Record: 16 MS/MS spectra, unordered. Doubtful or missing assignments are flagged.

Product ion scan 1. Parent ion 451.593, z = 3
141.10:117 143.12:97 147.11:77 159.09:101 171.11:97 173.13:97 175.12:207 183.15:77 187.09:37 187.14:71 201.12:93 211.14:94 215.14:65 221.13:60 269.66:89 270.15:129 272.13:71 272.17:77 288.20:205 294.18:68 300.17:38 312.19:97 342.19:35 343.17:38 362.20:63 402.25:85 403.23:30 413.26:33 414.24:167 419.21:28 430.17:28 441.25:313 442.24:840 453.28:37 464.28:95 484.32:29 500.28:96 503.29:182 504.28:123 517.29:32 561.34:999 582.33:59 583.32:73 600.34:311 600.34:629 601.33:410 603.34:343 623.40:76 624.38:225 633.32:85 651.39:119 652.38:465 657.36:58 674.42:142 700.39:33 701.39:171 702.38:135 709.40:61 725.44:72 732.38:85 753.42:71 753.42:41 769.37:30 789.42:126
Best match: RN(+0.98)AVPITPTLNR, probability 0.85
Chemical formula: C58H101N19O18
Explained intensity: 39%
Source protein: Alpha-S2-casein (CSN1S2, P02663)
Protein positions: 129-140
Peak assignments:
y1 +R	175.12
y3 +LN	402.25
y4 +T	503.29
y5 +P	600.34
y6 +T	701.39
b2 +RN(+0.98)	272.13
b3 +A	343.17
b4 +V	442.24
b5 2+ +P	270.15
b6 +I	652.38
b7 +T	753.42
y5-H2O	582.33
y5-NH3	583.32
a4	414.24
a6	624.38
int(PIT-H2O)	294.18
int(PIT)	312.19

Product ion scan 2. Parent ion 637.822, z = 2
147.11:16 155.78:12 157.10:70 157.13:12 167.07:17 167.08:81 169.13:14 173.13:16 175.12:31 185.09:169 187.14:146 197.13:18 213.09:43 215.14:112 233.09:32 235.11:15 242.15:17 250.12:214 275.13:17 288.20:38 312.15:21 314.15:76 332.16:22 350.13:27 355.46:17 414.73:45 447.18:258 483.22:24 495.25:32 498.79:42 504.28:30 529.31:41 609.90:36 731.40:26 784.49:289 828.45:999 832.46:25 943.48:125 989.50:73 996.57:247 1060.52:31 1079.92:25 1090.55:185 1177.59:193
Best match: PSFDPNLSELR, probability 0.99
Chemical formula: C56H87N15O19
Explained intensity: 61%
Source protein: DNA mismatch repair protein Msh2 (MSH2, P43246)
Protein positions: 472-482
Peak assignments:
y1 +R	175.12
y2 +L	288.20
y4 +SE	504.28
y6 +NL	731.40
y7 +P	828.45
y7 2+	414.73
y8 +D	943.48
y9 +F	1090.55
y10 +S	1177.59
b2 +PS	185.09
b3 +F	332.16
b4 +D	447.18
b2-H2O	167.08
b3-H2O	314.15
a2	157.10
int(DP)	213.09
int(SF)	235.11
int(SFD)	350.13

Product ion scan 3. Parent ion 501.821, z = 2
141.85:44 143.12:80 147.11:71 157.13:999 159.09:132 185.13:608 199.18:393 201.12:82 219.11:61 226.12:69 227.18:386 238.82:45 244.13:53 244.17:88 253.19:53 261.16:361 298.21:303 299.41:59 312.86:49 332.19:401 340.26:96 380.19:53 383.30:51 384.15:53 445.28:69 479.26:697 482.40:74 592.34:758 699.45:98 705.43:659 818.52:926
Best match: AIILIFANK, probability 0.50; alternatively ALLLIFANK, probability 0.50
Peak assignments for the first candidate:
y1 +K	147.11
y2 +N	261.16
y3 +A	332.19
y4 +F	479.26
y5 +I	592.34
y6 +L	705.43
y7 +I	818.52
b2 +AI	185.13
b3 +I	298.21
y2-NH3	244.13
a2	157.13
int(II-CO)	199.18
int(FA)	219.11
int(II)	227.18
int(IIL)	340.26
int(LIFA)	445.28

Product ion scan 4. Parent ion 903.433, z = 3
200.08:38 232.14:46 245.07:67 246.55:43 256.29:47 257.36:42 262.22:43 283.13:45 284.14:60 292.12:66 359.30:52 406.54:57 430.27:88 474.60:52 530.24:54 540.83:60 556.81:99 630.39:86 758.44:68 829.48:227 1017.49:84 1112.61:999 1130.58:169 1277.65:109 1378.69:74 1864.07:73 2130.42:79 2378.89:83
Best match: SGFFDYGSFSEIMQPWAQTVVVGR, probability 0.90
Chemical formula: C125H178N30O36S
Explained intensity: 55%
Source protein: Acetyl-CoA carboxylase 1 (ACACA, Q13085)
Protein positions: 1952-1975
Peak assignments:
y2 +GR	232.14
y4 +VV	430.27
y7 +QTV	758.44
y8 +A	829.48
y10 +PW	1112.61
y10 2+	556.81
b3 +SGF	292.12
int(PW)	284.14

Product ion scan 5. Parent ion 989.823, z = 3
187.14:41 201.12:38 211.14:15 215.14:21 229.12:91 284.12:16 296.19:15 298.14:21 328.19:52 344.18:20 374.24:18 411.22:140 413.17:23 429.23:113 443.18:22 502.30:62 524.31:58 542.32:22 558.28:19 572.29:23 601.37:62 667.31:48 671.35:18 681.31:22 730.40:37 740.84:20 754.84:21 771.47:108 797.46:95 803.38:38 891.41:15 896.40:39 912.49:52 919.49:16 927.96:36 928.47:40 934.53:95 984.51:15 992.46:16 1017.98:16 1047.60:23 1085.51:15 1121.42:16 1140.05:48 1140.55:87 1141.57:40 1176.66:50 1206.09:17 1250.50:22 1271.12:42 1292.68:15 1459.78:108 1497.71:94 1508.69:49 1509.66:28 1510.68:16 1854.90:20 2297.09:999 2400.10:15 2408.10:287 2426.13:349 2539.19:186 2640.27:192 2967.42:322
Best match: no reliable match

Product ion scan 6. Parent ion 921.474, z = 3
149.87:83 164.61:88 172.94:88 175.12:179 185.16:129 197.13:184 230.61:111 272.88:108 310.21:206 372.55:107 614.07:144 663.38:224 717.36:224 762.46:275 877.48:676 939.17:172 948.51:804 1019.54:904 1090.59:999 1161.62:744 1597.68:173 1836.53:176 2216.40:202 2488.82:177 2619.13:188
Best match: VIPVLMEFLSDNNEAAAADVLEFVR, probability 0.90
Chemical formula: C124H196N30O39S
Explained intensity: 75%
Source protein: Coatomer subunit beta (COPB1, P53618)
Protein positions: 401-425
Peak assignments:
y1 +R	175.12
y5	663.38
y6 +V	762.46
y7 +D	877.48
y8 +A	948.51
y9 +A	1019.54
y10 +A	1090.59
y11 +A	1161.62
b3 +VIP	310.21
a2	185.16
int(PV)	197.13
int(PVLMEF)	717.36

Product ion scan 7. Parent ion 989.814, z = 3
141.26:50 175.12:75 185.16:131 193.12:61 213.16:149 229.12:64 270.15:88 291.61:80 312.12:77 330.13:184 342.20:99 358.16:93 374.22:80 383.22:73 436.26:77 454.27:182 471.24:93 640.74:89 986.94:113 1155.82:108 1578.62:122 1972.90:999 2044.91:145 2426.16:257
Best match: IVEEAPATIAPLAIFEFMEQC(+305.07)AIR, probability 0.35
Peak assignments:
y1 +R	175.12
y10	1578.62
y14	1972.90
y14 2+	986.94
y19	2426.16
b2 +IV	213.16
b3 +E	342.20
b4 +E	471.24
a2	185.16
int(VE)	229.12
int(PAT)	270.15
int(EEA-H2O)	312.12
int(EEA)	330.13
int(VEE)	358.16

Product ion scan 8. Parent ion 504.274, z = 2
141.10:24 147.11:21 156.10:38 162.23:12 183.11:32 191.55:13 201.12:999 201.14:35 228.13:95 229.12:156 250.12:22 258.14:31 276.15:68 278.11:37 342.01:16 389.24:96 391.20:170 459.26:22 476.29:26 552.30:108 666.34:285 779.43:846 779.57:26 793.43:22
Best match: DILNYLEK, probability 0.99
Chemical formula: C46H74N10O15
Explained intensity: 92%
Source protein: Lipoamide acyltransferase component of branched-chain alpha-keto acid dehydrogenase complex, mitochondrial (DBT, P11182)
Protein positions: 204-211
Peak assignments:
y1 +K	147.11
y2 +E	276.15
y3 +L	389.24
y4 +Y	552.30
y5 +N	666.34
y6 +L	779.43
b2 +DI	229.12
y2-H2O	258.14
a2	201.12
int(LN)	228.13
int(NY-CO)	250.12
int(NY)	278.11
int(LNY)	391.20

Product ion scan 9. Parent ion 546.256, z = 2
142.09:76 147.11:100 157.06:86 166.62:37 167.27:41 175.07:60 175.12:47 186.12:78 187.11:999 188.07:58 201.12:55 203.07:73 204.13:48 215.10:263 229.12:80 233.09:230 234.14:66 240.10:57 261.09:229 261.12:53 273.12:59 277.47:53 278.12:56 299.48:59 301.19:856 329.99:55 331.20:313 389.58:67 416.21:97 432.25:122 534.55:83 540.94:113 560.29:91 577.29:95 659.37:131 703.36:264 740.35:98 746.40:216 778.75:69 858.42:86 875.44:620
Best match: MEQSSLDPGK, probability 0.99
Chemical formula: C44H74N12O18S
Explained intensity: 50%
Source protein: Myb/SANT-like DNA-binding domain-containing protein 2 (MSANTD2, Q6P1R3)
Protein positions: 439-448
Peak assignments:
y1 +K	147.11
y2 +G	204.13
y3 +P	301.19
y4 +D	416.21
y7 +SSL	703.36
b2 +ME	261.09
y2-H2O	186.12
y2-NH3	187.11
a2	233.09
int(SS-H2O)	157.06
int(SS)	175.07
int(SL)	201.12
int(LD)	229.12

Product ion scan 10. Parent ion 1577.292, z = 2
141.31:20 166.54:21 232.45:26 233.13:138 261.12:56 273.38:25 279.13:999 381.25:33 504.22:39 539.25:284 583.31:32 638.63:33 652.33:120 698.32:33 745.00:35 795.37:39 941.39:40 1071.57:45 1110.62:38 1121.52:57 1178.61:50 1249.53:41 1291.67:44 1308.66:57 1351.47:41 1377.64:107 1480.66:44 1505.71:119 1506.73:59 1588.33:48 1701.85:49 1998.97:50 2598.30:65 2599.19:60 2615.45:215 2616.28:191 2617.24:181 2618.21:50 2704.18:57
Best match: YPSYGLNYYQQKPVALINNQFLPYPY, probability 0.90
Chemical formula: C153H213N33O40
Explained intensity: 52%
Source protein: Kappa-casein (CSN3, P02668)
Protein positions: 56-81
Peak assignments:
y2 +PY	279.13
y4 +PY	539.25
y5 +L	652.33
b2 +YP	261.12
b7	795.37
b12	1505.71
b22-NH3	2598.30
a2	233.13
int(PVAL)	381.25
int(NNQF)	504.22

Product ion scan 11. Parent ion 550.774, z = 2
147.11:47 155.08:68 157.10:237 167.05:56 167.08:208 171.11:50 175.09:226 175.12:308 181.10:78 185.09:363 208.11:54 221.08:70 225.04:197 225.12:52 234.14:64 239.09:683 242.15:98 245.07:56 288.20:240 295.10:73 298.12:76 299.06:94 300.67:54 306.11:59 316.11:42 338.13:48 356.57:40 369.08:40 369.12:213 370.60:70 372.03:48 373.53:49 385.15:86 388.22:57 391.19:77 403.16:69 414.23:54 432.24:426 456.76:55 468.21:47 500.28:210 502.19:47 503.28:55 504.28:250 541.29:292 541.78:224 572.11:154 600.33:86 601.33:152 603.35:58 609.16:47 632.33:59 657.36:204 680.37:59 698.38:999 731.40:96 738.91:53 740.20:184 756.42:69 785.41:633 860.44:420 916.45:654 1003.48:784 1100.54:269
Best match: PSMSPTPLDR, probability 0.99
Chemical formula: C46H77N13O16S
Explained intensity: 46%
Source protein: Serine/arginine repetitive matrix protein 2 (SRRM2, Q9UQ35)
Protein positions: 2120-2129
Peak assignments:
y1 +R	175.12
y4 +PLD	500.28
y6 +PT	698.38
y7 +S	785.41
y8 +M	916.45
y9 +S	1003.48
b2 +PS	185.09
b4 +MS	403.16
y6-H2O	680.37
b2-H2O	167.08
b3-H2O	298.12
b4-H2O	385.15
a2	157.10
precursor	1100.54
int(SMS)	306.11

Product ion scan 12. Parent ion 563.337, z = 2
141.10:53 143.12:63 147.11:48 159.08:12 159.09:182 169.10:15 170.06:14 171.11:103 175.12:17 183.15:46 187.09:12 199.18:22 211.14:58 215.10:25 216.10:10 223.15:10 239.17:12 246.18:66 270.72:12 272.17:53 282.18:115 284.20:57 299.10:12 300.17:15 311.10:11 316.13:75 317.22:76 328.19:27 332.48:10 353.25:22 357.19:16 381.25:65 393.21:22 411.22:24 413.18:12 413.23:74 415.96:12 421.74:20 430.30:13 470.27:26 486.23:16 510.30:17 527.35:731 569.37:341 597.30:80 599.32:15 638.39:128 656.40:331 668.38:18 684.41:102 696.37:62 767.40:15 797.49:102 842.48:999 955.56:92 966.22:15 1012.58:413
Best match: LGIWEPLAVK, probability 0.99
Chemical formula: C55H88N12O13
Explained intensity: 79%
Source protein: T-complex protein 1 subunit gamma (CCT3, P49368)
Protein positions: 493-502
Peak assignments:
y1 +K	147.11
y2 +V	246.18
y3 +A	317.22
y4 +L	430.30
y5 +P	527.35
y6 +E	656.40
y7 +W	842.48
y7 2+	421.74
y8 +I	955.56
y9 +G	1012.58
b2 +LG	171.11
b3 +I	284.20
b4 +W	470.27
b5 +E	599.32
b6 +P	696.37
y6-H2O	638.39
y7-NH3 2+	413.23
a2	143.12
int(PL-CO)	183.15
int(PL)	211.14
int(IW-CO)	272.17
int(PLA)	282.18
int(IW)	300.17
int(WE)	316.13
int(GIW)	357.19
int(PLAV)	381.25
int(WEP)	413.18
int(GIWE)	486.23
W immonium	159.09

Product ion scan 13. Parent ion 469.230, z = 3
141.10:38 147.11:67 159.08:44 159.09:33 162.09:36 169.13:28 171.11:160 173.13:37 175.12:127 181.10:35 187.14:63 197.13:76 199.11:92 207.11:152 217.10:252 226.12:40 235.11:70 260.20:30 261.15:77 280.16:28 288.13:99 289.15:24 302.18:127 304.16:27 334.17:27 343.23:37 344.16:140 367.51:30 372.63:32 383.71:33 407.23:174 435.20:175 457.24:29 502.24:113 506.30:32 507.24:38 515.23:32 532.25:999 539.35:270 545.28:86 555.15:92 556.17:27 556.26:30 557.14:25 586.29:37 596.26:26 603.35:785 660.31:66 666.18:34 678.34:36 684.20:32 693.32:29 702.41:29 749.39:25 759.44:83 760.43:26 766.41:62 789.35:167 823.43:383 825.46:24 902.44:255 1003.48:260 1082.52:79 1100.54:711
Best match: FSAPTLEDHFNK, probability 0.99
Chemical formula: C64H92N16O20
Explained intensity: 35%
Source protein: Microfibrillar-associated protein 1 (MFAP1, P55081)
Protein positions: 360-371
Peak assignments:
y1 +K	147.11
y2 +N	261.15
y4 +HF	545.28
y5 +D	660.31
y6 +E	789.35
y7 +L	902.44
y8 +T	1003.48
y8 2+	502.24
y9 +P	1100.54
y9 3+	367.51
y10 2+ +A	586.29
b2 +FS	235.11
y9-H2O	1082.52
b2-H2O	217.10
b3-H2O	288.13
a2	207.11
int(PTLED)	556.26
int(PTLEDH)	693.32

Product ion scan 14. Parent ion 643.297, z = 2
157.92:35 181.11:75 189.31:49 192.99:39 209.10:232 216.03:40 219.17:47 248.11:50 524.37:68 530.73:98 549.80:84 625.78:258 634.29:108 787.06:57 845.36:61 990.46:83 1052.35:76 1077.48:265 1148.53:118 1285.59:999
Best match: HASGSGAQSEAAGR, probability 0.60
Peak assignments:
y11	990.46
y12 +S	1077.48
y13 +A	1148.53
b2 +HA	209.10
a2	181.11
precursor-H2O 2+	634.29
precursor	1285.59

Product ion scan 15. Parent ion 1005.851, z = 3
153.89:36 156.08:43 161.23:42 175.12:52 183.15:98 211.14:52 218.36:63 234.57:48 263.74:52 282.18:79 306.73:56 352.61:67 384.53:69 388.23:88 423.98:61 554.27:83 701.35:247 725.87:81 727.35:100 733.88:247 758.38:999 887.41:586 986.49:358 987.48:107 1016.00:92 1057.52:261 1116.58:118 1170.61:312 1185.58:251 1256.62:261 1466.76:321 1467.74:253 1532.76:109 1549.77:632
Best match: VVFNYLHATAFQGTPLAQAVEGPSENVR, probability 0.90
Chemical formula: C136H207N37O41
Explained intensity: 75%
Source protein: Cytochrome b-c1 complex subunit 1, mitochondrial (UQCRC1, P31930)
Protein positions: 182-209
Peak assignments:
y1 +R	175.12
y3 +NV	388.23
y6 +PSE	701.35
y7 +G	758.38
y8 +E	887.41
y9 +V	986.49
y10 +A	1057.52
y11 +Q	1185.58
y12 +A	1256.62
y14 +PL	1466.76
y14 2+	733.88
b10	1116.58
b14	1549.77
b14-NH3	1532.76
int(PL-CO)	183.15
int(PL)	211.14
int(PLA)	282.18

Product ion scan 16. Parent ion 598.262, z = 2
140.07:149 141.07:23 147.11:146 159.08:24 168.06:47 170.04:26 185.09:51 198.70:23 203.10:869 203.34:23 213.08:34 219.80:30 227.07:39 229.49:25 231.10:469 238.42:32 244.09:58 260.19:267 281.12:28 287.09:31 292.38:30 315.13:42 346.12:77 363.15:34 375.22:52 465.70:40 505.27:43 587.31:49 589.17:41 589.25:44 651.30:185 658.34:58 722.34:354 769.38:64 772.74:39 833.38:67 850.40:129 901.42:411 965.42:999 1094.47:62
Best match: TEDQAM(+15.99)EDIK, probability 0.99
Chemical formula: C47H78N12O22S
Explained intensity: 83%
Source protein: Alpha-S1-casein (CSN1S1, P02662)
Protein positions: 64-73
Peak assignments:
y1 +K	147.11
y2 +I	260.19
y3 +D	375.22
y5 +M(+15.99)E	651.30
y6 +A	722.34
y7 +Q	850.40
y8 +D	965.42
y9 +E	1094.47
b2 +TE	231.10
b3 +D	346.12
y6-CH4SO	658.34
y7-NH3	833.38
y8-CH4SO	901.42
b2-H2O	213.08
a2	203.10
precursor-H2O 2+	589.25
int(DQ)	244.09
int(DQA)	315.13

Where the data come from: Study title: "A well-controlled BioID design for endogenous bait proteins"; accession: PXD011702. organism=Homo sapiens. HCT116 cells, doxorubicin 1 µM and biotin 50 µM for 24 h, RIPA lysis, streptavidin bead enrichment of biotinylated proteins, on-bead trypsin digestion, label-free LC-MS/MS on Q Exactive (HCD). The protein sample was treated with trypsin for digestion. Spectra from Q Exactive. Multiply charged fragments may be listed at their singly charged m/z, since the data were charge-deconvoluted.